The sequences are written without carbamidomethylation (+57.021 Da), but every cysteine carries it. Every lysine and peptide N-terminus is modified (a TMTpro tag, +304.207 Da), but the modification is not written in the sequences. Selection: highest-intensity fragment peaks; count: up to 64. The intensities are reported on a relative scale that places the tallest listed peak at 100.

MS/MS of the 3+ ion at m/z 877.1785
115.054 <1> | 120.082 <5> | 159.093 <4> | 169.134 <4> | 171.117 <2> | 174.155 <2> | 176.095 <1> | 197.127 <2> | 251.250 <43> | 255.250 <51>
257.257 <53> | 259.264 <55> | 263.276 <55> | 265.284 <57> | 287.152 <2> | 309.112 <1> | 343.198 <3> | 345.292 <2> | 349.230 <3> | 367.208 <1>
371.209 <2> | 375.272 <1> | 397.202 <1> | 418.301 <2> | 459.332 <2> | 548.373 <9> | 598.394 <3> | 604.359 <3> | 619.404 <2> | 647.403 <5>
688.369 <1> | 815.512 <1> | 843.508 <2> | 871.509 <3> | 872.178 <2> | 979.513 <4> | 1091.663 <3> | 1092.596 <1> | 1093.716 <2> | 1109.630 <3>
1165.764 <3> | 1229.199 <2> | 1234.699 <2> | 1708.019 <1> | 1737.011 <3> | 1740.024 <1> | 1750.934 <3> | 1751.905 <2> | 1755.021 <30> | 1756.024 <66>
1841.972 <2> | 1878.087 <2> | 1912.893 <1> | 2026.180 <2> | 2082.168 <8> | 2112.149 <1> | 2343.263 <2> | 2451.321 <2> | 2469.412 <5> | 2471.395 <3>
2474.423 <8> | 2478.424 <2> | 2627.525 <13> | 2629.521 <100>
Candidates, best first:
1. ALDFGNGLQMLGQKPK	fairly high, 90%
Mods: only the fixed ones | Chemical formula: C100[13C]21H200N24[15N]6O31S | Theoretical neutral mass: 2628.5243 Da | Precursor error: -4.0 ppm | Matched intensity: 21% | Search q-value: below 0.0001
Fragment annotation:
120.082  imm(F)
548.373  y2+
604.359  b3+
871.509  parent-NH3+++
979.513  b7+
1092.596  b8+
1165.764  y5+
1708.019  y10+
2026.180  y13+
2082.168  b14+
2629.521  parent+

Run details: Sample species: Cricetulus griseus. Protease used: trypsin. Spectra were acquired on timsTOF Pro.